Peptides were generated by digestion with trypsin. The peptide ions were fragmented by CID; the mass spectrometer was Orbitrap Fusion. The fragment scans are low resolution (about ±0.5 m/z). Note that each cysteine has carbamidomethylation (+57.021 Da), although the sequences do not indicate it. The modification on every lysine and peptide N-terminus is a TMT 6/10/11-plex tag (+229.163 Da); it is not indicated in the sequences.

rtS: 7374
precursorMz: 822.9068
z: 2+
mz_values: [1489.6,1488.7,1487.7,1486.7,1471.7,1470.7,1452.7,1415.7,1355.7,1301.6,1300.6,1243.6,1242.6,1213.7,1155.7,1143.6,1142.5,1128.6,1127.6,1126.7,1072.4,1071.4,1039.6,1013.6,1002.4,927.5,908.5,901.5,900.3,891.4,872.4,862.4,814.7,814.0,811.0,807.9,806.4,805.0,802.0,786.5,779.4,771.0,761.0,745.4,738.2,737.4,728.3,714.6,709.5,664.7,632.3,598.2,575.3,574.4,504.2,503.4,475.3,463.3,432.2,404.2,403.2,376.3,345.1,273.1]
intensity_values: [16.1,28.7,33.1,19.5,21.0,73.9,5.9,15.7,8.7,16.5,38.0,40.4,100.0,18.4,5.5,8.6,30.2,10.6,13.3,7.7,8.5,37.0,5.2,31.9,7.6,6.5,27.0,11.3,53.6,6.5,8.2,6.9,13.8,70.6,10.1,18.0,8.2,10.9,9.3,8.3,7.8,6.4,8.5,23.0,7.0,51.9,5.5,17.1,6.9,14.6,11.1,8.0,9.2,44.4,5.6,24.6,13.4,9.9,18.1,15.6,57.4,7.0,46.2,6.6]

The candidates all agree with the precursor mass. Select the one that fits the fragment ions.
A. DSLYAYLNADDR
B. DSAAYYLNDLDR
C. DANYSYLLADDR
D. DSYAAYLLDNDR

B
b and y ions that find a matching peak: 7 for A, 19 for B, 4 for C and 14 for D.

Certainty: near certain
Fragment ions:
  273.1 y2-NH3
  345.1 b1
  403.2 y3
  432.2 b2
  475.3 a3
  503.4 b3
  504.2 b3 iso1
  574.4 b4
  575.3 b4 iso1
  632.3 y5
  709.5 a5
  728.3 y6-NH3
  737.4 b5
  738.2 b5 iso1
  745.4 y6
  814.0 precursor-H2O^2
  891.4 y7-NH3
  900.3 b6
  901.5 b6 iso1
  908.5 y7
  1013.6 b7
  1071.4 y8
  1072.4 y8 iso1
  1127.6 b8
  1128.6 b8 iso1
  1142.5 y9
  1143.6 y9 iso1
  1213.7 y10
  1242.6 b9
  1243.6 b9 iso1
  1300.6 y11
  1301.6 y11 iso1
  1355.7 b10
  1452.7 b11-H2O
  1470.7 b11
  1471.7 b11 iso1